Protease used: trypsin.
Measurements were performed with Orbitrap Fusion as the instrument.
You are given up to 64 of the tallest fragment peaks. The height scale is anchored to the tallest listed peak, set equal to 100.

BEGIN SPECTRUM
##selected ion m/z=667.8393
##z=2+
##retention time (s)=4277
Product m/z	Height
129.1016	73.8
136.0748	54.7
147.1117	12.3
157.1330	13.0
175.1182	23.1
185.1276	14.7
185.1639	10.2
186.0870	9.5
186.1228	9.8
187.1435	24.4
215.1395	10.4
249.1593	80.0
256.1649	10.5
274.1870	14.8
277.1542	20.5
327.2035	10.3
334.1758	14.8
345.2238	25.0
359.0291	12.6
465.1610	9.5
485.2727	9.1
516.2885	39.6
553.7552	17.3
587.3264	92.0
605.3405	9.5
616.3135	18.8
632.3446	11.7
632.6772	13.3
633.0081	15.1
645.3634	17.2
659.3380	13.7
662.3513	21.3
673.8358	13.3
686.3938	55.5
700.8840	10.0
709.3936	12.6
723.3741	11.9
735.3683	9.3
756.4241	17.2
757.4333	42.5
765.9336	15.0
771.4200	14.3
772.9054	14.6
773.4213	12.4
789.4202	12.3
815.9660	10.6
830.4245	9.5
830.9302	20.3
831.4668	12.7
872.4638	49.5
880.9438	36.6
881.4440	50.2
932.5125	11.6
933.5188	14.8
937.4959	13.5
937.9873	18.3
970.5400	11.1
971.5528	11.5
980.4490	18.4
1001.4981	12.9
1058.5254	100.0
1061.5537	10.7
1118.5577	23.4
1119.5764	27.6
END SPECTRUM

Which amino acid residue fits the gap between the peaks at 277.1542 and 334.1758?
The peaks are 57.0216 apart, matching glycine (G) with residue mass 57.0215.

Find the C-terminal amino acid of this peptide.
Arginine, written R.

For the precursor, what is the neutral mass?
Taking the proton mass 1.00728 off the m/z and then multiplying by 2 gives 1333.664 Da.

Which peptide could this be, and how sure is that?
LYGEDAVAGNVAR
Certainty: 0.99

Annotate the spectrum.
  175.1182 y1
  345.2238 y3
  516.2885 y5
  587.3264 y6
  686.3938 y7
  757.4333 y8
  872.4638 y9
  1001.4981 y10
  1058.5254 y11
  277.1542 b2
  334.1758 b3
  249.1593 a2
  465.1610 int YGED
  136.0748 immonium Y